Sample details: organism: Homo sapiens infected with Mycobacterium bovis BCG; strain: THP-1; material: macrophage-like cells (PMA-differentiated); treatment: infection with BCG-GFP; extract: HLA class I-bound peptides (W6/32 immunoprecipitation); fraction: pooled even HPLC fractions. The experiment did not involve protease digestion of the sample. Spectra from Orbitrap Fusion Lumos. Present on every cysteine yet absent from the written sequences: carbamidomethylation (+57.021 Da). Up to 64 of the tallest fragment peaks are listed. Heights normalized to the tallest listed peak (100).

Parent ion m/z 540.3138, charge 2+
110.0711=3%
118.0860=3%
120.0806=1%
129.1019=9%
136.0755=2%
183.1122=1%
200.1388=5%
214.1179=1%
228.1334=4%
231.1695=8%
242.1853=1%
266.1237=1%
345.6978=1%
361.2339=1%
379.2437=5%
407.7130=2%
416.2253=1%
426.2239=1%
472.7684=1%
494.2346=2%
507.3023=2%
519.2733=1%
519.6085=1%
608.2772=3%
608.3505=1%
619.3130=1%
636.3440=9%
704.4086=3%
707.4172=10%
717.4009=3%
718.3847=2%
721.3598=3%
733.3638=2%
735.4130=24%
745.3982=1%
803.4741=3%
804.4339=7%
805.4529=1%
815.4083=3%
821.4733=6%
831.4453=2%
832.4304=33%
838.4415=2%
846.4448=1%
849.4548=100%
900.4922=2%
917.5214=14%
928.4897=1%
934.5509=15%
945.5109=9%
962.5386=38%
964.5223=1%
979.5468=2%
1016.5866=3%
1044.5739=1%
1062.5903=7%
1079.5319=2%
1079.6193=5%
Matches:
#1 KLHQEVNLV [0.99]
Formula: C48H82N14O14; Monoisotopic mass: 1078.6135 Da; Explained intensity: 74%; Bonds covered: 7 of 8; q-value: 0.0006; Measured neutral mass: 1078.613 Da; Stretches of unproven order: K1-L2
Marked peaks: Imm-H = 110.07, y1 = 118.09, int NL-CO = 200.14, int VN = 214.12, int NL = 228.13, y2 = 231.17, b2 = 242.19, int HQ = 266.12, b3-H2O = 361.23, b3 = 379.24, b7-H2O++ = 416.23, b8-H2O++ = 472.77, int HQEV = 494.23, b4 = 507.30, a5 = 608.35, b5-NH3 = 619.31, b5 = 636.34, a6 = 707.42, b6-H2O = 717.40, b6-NH3 = 718.38, b6 = 735.41, b7-H2O = 831.45, b7-NH3 = 832.43, y7 = 838.44, b7 = 849.45, b8-NH3 = 945.51, b8 = 962.54, prec = 1079.62